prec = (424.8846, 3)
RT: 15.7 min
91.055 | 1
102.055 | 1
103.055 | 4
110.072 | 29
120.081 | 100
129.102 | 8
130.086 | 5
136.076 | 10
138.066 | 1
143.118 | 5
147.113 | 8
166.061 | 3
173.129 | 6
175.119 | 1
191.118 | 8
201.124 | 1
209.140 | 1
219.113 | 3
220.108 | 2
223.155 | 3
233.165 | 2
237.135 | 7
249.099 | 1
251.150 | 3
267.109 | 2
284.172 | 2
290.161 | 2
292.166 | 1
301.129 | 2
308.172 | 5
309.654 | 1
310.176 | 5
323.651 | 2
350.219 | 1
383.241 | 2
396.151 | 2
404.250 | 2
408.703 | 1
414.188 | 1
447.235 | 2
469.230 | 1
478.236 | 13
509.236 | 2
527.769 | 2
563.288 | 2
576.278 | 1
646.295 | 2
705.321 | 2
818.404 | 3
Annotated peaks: 102.055: Imm-E | 110.072: Imm-H | 120.081: Imm-F | 129.102: y1-H2O | 130.086: y1-NH3 | 136.076: Imm-Y | 147.113: y1 | 191.118: a2 | 209.140: internal-VH-CO | 219.113: b2 | 223.155: internal-HL-CO | 237.135: internal-VH | 249.099: internal-EH-H2O | 251.150: internal-HL | 267.109: internal-EH | 292.166: y2-H2O | 301.129: internal-HY | 308.172: internal-AVH | 310.176: y2 | 350.219: internal-VHL | 396.151: internal-EEH | 447.235: y3 | 469.230: y7-H2O^2 | 478.236: y7^2 | 509.236: internal-HLEE | 527.769: y8^2 | 563.288: y9^2 | 576.278: y4 | 705.321: y5 | 818.404: y6
ID: FAVHLEEHYK
How sure: 99%
Chemical formula: C60H85N15O16
Precursor mass error: +1.6 ppm
Bonds covered: 9 of 9
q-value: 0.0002
Precursor neutral mass: 1271.632 Da
Residues the ladder does not order: none

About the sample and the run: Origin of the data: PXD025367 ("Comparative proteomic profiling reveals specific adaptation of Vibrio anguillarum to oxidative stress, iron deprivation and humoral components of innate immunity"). Experimental condition: organism: Vibrio anguillarum. The peptides result from digestion with trypsin. Run on Q Exactive, fragmented with HCD.